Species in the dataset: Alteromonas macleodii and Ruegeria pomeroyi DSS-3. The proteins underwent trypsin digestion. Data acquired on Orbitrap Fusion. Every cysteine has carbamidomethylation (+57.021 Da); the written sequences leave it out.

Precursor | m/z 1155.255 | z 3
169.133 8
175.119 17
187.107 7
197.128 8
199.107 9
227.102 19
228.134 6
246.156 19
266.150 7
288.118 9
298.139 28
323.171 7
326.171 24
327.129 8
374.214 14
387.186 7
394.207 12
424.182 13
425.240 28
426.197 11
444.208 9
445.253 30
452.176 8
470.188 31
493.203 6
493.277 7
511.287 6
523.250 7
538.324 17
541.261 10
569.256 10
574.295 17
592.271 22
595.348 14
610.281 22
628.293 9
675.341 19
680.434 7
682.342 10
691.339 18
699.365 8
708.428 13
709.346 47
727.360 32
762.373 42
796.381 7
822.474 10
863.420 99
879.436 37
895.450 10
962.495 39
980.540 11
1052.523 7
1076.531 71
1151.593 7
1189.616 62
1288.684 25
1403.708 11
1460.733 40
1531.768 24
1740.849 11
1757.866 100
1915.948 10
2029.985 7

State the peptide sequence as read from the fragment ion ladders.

Converting the precursor at m/z 1155.255 (3+) to neutral mass gives 3462.743 Da.

The y series is read from the C-terminus and starts from water plus a proton (19.018):
y1 175.119: +156.101 = R
y2 246.156: +71.037 = A
y3 374.214: +128.058 = Q
y4 445.253: +71.039 = A
y5 574.295: +129.042 = E
y6 675.341: +101.046 = T
y7 762.373: +87.032 = S
y8 863.420: +101.047 = T
y9 962.495: +99.075 = V
y10 1076.531: +114.036 = N
y11 1189.616: +113.085 = L/I
y12 1288.684: +99.068 = V
y13 1403.708: +115.024 = D
y14 1460.733: +57.025 = G
y15 1531.768: +71.035 = A
y17 1757.866: +226.098 = maybe E + P; order not shown
y19 1915.948: +158.082 = maybe A + S, or G + T; order not shown
y20 2029.985: +114.037 = N
Final y -> MH+: 1433.77 = a stretch of undetermined residues

b ladder as read from the N-terminus, with a proton (1.007) as the base:
b2 187.107: +186.100 = maybe S + V; order not shown
b4 387.186: +200.079 = maybe A + E; order not shown
b5 444.208: +57.022 = G
b6 541.261: +97.053 = P
b7 628.293: +87.032 = S
b8 727.360: +99.067 = V
b ion 1052.523: +325.163 = a stretch of undetermined residues
b ion 1151.593: +99.070 = V

Given the precursor mass, the b ion at 1151.593 and the y ion at 2029.985 break bonds that are 283.18 apart: a stretch of undetermined residues

Sequence with mass gaps: [gap 186.100][gap 200.079]GPSV[gap 325.163]V[gap 283.18]N[gap 158.082][gap 226.098]AGDVLNVTSTEAQAR. Leu and Ile weigh the same, so both are written L.

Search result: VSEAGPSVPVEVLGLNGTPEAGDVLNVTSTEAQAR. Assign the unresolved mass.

186.100: VS, 186.100 by calculation
200.079: EA, 200.080 by calculation
325.163: PVE, 325.164 by calculation
283.18: LGL, 283.190 by calculation
158.082: GT, 158.069 by calculation
226.098: PE, 226.095 by calculation
Whole peptide: calculated 3462.748 Da, measured 3462.743.

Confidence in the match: 99%
Peak identities:
175.119 y1
246.156 y2
374.214 y3
445.253 y4
574.295 y5
675.341 y6
762.373 y7
863.420 y8
962.495 y9
1076.531 y10
1189.616 y11
1288.684 y12
1403.708 y13
1460.733 y14
1531.768 y15
1757.866 y17
879.436 y17^2+
1915.948 y19
2029.985 y20
187.107 b2
387.186 b4
444.208 b5
541.261 b6
628.293 b7
727.360 b8
1052.523 b11
1151.593 b12
1740.849 y17-17
298.139 b3-18
426.197 b5-18
523.250 b6-18
610.281 b7-18
709.346 b8-18
699.365 a8
169.133 internal VP-28
197.128 internal VP
199.107 internal TP
227.102 internal PE
228.134 internal LN
288.118 internal SEA
326.171 internal PVE
425.240 internal VPVE
470.188 internal PEAGD
538.324 internal PVEVL
569.256 internal PEAGDV
595.348 internal PVEVLG